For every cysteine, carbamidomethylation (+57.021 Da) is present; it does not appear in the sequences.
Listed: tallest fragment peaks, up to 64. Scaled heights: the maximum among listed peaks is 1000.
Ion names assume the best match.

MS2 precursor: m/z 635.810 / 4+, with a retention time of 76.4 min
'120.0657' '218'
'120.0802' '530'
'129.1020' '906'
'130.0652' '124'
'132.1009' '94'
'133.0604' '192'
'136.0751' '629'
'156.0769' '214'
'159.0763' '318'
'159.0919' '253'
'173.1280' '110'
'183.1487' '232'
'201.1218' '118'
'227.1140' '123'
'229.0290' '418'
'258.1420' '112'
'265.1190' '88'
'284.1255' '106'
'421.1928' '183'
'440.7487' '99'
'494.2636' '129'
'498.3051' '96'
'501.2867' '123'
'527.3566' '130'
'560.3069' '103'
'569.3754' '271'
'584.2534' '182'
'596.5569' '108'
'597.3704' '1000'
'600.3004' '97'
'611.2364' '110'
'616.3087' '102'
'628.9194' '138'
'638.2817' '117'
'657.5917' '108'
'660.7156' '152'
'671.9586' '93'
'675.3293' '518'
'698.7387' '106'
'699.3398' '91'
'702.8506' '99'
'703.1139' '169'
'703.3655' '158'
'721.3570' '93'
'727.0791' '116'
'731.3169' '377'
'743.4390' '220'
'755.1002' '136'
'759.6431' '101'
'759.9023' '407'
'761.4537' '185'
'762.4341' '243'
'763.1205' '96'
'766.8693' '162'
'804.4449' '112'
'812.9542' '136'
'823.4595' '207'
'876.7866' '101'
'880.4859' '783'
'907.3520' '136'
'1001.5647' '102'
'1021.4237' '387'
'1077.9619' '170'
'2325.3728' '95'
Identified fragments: F immonium (120.0802); Y immonium (136.0751); y2+ (227.1140); y4+ (421.1928); b5+ (527.3566); y5+ (584.2534); y18+++ (671.9586); y6+ (731.3169); b7-H2O+ (743.4390); b7+ (761.4537)
Interpretation: KVVTVFSVADGYSENNVFYGHHA (prob. 0.90)
Modifications: none; Molecular formula: C116H166N30O35; Monoisotopic mass: 2539.2132 Da; Explained intensity: 19%; Backbone bonds with an ion: 6 of 22; Neutral mass: 2539.211 Da

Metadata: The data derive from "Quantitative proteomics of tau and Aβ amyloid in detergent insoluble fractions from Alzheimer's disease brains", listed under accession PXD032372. Sample species: Homo sapiens. Sample conditions: material: frontal cortex; clinical group: Alzheimer's disease. For digestion, Lys-N was used. The peptide ions were fragmented by HCD; the mass spectrometer was Orbitrap Eclipse.